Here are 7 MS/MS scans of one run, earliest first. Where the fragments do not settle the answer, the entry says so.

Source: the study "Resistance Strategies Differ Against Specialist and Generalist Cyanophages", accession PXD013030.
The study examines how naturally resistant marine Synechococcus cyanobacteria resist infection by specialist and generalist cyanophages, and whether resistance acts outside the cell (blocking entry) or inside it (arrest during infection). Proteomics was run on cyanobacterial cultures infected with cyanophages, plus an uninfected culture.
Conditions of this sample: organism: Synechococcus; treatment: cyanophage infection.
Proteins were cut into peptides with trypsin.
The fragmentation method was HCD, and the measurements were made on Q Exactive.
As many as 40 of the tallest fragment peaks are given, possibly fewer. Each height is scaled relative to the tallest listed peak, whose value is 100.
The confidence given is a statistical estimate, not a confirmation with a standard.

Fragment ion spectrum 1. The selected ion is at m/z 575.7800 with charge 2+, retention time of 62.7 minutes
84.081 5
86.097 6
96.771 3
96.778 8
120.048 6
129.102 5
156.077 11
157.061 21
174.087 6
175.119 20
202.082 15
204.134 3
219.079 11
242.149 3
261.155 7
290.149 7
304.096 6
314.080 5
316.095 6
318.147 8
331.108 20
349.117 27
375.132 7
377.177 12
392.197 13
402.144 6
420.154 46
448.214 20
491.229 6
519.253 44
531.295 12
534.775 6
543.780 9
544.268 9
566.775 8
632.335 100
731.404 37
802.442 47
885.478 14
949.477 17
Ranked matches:
* [Carbamidomethyl]-GSM[Oxidation]AVLAASDR (70%)
Ions assigned:
175.119,y1+
377.177,y3+
448.214,y4+
519.253,y5+
632.335,y6+
731.404,y7+
802.442,y8+
949.477,y9+
202.082,b2+
349.117,b3+
420.154,b4+
885.478,y9-CH4SO+
331.108,b3-H2O+
402.144,b4-H2O+
174.087,a2+
543.780,parent-CH4SO++
566.775,parent-H2O++
219.079,int(M[Oxidation]A)
318.147,int(M[Oxidation]AV)
86.097,L/I immonium

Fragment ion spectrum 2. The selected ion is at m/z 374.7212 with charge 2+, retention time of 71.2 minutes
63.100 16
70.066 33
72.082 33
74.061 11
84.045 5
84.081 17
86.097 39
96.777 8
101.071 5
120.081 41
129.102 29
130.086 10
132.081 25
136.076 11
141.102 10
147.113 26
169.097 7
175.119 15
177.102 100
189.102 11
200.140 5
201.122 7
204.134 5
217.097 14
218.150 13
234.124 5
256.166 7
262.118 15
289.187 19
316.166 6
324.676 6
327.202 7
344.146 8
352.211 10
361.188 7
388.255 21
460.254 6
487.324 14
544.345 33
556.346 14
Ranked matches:
* [Carbamidomethyl]-FGVVAAK (90%)
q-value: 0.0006
Stretches of unproven order: none
Ions assigned:
147.113,y1+
218.150,y2+
289.187,y3+
388.255,y4+
487.324,y5+
544.345,y6+
262.118,b2+
361.188,b3+
460.254,b4+
129.102,y1-H2O+
130.086,y1-NH3+
200.140,y2-H2O+
201.122,y2-NH3+
177.102,a1+
234.124,a2+
256.166,int(GVV)
327.202,int(GVVA)
72.082,V immonium
84.081,K-NH3 immonium
120.081,F immonium

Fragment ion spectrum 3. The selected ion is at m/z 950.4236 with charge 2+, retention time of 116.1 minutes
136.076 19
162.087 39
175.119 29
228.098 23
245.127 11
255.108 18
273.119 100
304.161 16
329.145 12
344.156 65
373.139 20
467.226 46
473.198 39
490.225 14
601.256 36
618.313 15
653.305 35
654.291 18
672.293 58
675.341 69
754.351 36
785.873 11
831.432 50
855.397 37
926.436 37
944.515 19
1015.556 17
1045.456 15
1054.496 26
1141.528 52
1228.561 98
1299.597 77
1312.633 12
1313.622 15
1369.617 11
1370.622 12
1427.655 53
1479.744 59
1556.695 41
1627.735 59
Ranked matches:
* [Carbamidomethyl]-SQAEQASSQATTWYER (75%)
Ions assigned:
175.119,y1+
304.161,y2+
467.226,y3+
653.305,y4+
754.351,y5+
855.397,y6+
926.436,y7+
1054.496,y8+
1141.528,y9+
1228.561,y10+
1299.597,y11+
1427.655,y12+
1556.695,y13+
1627.735,y14+
273.119,b2+
344.156,b3+
473.198,b4+
601.256,b5+
672.293,b6+
1045.456,b10+
255.108,b2-H2O+
245.127,a2+
329.145,int(QAE)
136.076,Y immonium

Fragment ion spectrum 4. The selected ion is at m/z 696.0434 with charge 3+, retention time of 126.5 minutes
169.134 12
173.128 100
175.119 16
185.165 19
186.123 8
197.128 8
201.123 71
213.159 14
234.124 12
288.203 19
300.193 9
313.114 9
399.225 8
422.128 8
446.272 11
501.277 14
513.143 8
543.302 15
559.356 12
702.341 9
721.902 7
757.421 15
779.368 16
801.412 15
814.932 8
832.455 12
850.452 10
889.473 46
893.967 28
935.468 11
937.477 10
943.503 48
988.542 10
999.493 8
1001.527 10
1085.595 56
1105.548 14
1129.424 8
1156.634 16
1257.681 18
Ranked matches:
* TVVSADAK[Carbamidomethyl]TAPVGGSELASLR (90%)
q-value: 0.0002
Stretches of unproven order: T1-V2, G14-E16, A18-S19
Ions assigned:
175.119,y1+
288.203,y2+
446.272,y4+
559.356,y5+
832.455,y8+
889.473,y9+
988.542,y10+
1085.595,y11+
543.302,y11++
1156.634,y12+
1257.681,y13+
721.902,y14++
757.421,y15++
814.932,y16++
850.452,y17++
893.967,y18++
943.503,y19++
201.123,b2+
300.193,b3+
1001.527,b10+
173.128,a2+
169.134,int(PV-CO)
197.128,int(PV)

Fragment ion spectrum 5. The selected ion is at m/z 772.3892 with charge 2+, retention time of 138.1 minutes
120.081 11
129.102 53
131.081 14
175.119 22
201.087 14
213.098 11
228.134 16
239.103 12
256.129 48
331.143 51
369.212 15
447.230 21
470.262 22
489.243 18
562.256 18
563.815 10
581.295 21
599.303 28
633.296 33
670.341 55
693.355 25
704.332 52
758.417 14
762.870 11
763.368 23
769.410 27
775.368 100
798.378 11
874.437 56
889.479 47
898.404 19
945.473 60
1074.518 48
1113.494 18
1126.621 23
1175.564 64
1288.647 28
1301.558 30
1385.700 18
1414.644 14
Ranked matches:
* [Carbamidomethyl]-TPLTEAVAAADSQGR (85%)
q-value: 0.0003
Stretches of unproven order: S12-G14
Ions assigned:
175.119,y1+
447.230,y4+
562.256,y5+
633.296,y6+
704.332,y7+
775.368,y8+
874.437,y9+
945.473,y10+
1074.518,y11+
1175.564,y12+
1288.647,y13+
1385.700,y14+
693.355,y14++
256.129,b2+
369.212,b3+
470.262,b4+
599.303,b5+
670.341,b6+
769.410,b7+
581.295,b5-H2O+
131.081,a1+
228.134,a2+
201.087,int(EA)

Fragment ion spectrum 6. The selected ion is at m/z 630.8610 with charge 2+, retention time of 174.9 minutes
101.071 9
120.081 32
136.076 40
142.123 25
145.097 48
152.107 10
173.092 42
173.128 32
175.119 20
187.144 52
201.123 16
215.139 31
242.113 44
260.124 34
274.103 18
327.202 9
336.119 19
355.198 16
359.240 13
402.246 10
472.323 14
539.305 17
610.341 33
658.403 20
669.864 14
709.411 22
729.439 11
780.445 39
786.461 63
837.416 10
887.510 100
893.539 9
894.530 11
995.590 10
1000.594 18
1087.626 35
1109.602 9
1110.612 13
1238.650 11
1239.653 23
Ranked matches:
* TASITGAWIALR selected as M+1 (99%)
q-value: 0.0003
Stretches of unproven order: T1-A2, A10-L11
Ions assigned:
175.119,y1+
359.240,y3+
472.323,y4+
658.403,y5+
729.439,y6+
786.461,y7+
887.510,y8+
1000.594,y9+
1087.626,y10+
173.092,b2+
260.124,b3+
242.113,b3-H2O+
355.198,b4-H2O+
145.097,a2+
173.128,int(SI-CO)
187.144,int(IT-CO)
201.123,int(SI)
215.139,int(IT)

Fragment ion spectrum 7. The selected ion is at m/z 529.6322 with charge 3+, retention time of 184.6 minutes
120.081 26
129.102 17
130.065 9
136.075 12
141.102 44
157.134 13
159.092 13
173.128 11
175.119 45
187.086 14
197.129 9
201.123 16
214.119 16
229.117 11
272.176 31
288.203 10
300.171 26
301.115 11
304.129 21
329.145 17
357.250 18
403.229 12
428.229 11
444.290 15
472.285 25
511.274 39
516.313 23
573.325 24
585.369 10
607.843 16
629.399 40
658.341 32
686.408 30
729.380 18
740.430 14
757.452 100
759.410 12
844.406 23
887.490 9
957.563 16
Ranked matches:
* GSAAQTLSLALESPLK selected as M+1 (90%)
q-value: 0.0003
Stretches of unproven order: G1-L7, S8-L9, E12-S13, P14-K16
Ions assigned:
357.250,y3+
573.325,y5+
686.408,y6+
757.452,y7+
957.563,y9+
129.102,y1-H2O+